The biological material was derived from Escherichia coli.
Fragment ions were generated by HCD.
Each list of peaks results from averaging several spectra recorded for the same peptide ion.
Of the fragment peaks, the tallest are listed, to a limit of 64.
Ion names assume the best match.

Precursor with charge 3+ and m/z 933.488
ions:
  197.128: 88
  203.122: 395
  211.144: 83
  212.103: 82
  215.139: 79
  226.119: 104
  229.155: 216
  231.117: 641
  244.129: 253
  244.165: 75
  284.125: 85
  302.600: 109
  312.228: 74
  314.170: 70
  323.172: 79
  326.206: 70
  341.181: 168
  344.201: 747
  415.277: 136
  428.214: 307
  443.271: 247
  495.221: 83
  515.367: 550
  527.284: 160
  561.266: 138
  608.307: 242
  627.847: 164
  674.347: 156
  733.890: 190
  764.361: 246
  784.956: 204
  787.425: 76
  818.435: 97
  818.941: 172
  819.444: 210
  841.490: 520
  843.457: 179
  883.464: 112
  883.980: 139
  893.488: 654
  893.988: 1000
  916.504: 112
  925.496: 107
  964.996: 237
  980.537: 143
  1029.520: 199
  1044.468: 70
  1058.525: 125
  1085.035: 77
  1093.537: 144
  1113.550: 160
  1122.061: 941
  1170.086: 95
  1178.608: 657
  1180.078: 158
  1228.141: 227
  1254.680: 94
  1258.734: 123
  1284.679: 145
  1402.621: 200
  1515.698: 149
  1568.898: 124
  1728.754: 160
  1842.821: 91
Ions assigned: 203.12 = a2 | 211.14 = LP internal | 212.10 = PN internal | 229.16 = y2-NH3 | 231.12 = b2 | 284.13 = PDA internal | 312.23 = VLV internal | 344.20 = b3 | 415.28 = a4 | 428.21 = LGQE internal | 443.27 = b4 | 515.37 = y4 | 627.85 = y11++ | 733.89 = y13++ | 818.94 = y15++ | 819.44 = y15++ M+1 | 841.49 = y7 | 883.46 = y16++ | 883.98 = y16++ M+1 | 965.00 = y17++ | 1029.52 = y18++ | 1085.04 = b20++ | 1093.54 = y19++ | 1113.55 = y20-NH3++ | 1122.06 = y20++ | 1170.09 = y21-NH3++ | 1178.61 = y21++ | 1228.14 = y22++ | 1254.68 = y11 | 1284.68 = y23++
Peptide: MVLVLGQEYEGLPDAARDPNDLRVK (99%)
Modifications: none | Formula: C122H200N34O39S | Calculated monoisotopic mass: 2797.4433 Da | Cleavages seen: 14 of 24